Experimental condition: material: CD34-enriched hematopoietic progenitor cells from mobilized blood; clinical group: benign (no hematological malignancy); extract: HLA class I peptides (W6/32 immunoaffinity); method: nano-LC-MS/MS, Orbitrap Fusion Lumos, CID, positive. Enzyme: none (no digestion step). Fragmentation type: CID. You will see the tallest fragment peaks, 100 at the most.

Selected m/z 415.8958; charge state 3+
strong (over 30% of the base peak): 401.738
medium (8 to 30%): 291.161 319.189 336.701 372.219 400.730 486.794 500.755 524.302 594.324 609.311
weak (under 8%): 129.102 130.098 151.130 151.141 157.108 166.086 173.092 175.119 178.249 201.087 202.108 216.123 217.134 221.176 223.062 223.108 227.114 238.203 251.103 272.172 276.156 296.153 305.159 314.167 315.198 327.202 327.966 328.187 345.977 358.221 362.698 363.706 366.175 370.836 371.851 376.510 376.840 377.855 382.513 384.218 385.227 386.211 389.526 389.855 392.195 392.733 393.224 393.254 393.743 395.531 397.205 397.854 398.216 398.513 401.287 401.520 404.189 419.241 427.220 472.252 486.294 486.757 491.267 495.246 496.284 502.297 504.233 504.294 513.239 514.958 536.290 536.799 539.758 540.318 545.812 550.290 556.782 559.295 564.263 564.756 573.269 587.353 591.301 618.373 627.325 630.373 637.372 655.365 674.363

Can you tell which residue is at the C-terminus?
K = lysine.

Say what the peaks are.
{"393.254": "y3", "540.318": "y4", "637.372": "y5", "319.189": "y5++", "472.252": "b4", "609.311": "b5", "305.159": "b5++", "427.220": "b7++", "500.755": "b8++", "550.290": "b9++", "129.102": "y1-H2O", "227.114": "b2-NH3", "591.301": "b5-H2O", "296.153": "b5-H2O++"}

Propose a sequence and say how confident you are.
SRLDHPFFVK (confidence 99%)

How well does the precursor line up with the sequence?
The deviation from the calculated m/z of 415.8961 is -0.8 ppm.

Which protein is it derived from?
3-phosphoinositide-dependent protein kinase 1 (PDPK1, O15530), residues 135 to 144 (other genes whose proteins hold it: 1).

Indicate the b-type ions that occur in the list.
b4, b5, b7, b8 and b9.